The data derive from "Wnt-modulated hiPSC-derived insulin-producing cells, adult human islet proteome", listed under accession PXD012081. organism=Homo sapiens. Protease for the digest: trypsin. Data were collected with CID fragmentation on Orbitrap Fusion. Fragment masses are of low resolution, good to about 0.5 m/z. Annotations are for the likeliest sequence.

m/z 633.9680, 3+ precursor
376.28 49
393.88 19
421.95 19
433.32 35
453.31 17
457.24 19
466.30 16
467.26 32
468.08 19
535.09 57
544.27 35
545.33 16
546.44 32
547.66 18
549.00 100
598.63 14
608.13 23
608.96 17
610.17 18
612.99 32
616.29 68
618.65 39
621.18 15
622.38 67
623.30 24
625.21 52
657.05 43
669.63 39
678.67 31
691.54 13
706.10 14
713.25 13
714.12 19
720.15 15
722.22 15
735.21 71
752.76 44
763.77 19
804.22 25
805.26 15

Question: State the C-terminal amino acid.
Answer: Histidine (H)

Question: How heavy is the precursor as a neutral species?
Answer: Evaluating 3 × (m/z − 1.00728) gives 1898.882 Da.

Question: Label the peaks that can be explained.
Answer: y4 (457.24) | y5 (544.27) | y6 (657.05) | y7 (804.22) | b2 (466.30) | b5 2+ (467.26) | b6 2+ (549.00) | b7 2+ (622.38) | b8 2+ (678.67) | b9 2+ (722.22) | b3-H2O (608.13) | b9-H2O 2+ (713.25) | b4 2+ or y7-H2O 2+ (393.88) | y5 M+1 (545.33) | y7 M+1 (805.26)

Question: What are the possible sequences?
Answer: (tmt)-VHC(cam)C(cam)FYFISPFGH
Confidence: secure

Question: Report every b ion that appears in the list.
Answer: b2, b5, b6, b7, b8 and b9.

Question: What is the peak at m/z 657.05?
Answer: m/z 657.05 is assigned as y6, that is, the last 6 residues (ISPFGH), charge 1+.

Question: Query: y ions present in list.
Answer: y4, y5, y6 and y7.